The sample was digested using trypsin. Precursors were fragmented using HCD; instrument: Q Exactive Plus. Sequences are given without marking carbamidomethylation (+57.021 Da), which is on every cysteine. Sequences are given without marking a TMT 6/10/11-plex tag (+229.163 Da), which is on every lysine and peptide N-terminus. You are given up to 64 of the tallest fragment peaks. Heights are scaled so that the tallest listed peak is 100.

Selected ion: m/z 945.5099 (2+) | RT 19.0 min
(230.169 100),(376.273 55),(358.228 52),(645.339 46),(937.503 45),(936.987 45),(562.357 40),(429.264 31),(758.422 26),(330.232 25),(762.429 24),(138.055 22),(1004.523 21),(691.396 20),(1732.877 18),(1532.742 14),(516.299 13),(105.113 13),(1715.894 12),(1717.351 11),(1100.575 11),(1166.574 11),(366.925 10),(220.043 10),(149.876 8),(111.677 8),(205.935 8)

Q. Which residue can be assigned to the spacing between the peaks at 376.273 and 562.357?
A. The gap amounts to 186.084; the matching residue is tryptophan (W) at residue mass 186.079.

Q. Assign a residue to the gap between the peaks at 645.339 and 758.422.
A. Measured gap 113.083 versus residue mass 113.084: a match to leucine or isoleucine (L/I).

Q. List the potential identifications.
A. QASELQNQAEWK (confidence 99%)

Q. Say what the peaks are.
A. 230.169 = cleaved tag, 330.232 = a1+, 358.228 = b1+, 376.273 = y1+, 429.264 = b2+, 516.299 = b3+, 562.357 = y2+, 645.339 = b4+, 691.396 = y3+, 758.422 = b5+, 762.429 = y4+, 936.987 = precursor-NH3++, 1004.523 = y6+

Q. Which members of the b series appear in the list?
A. b1, b2, b3, b4 and b5.

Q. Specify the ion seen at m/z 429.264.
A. The annotation at m/z 429.264 is b2+, which stands for the first 2 residues (QA), charge 1+.

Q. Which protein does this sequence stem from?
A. WD repeat-containing protein 91 (WDR91, Q5ZLL7), residues 115 to 126.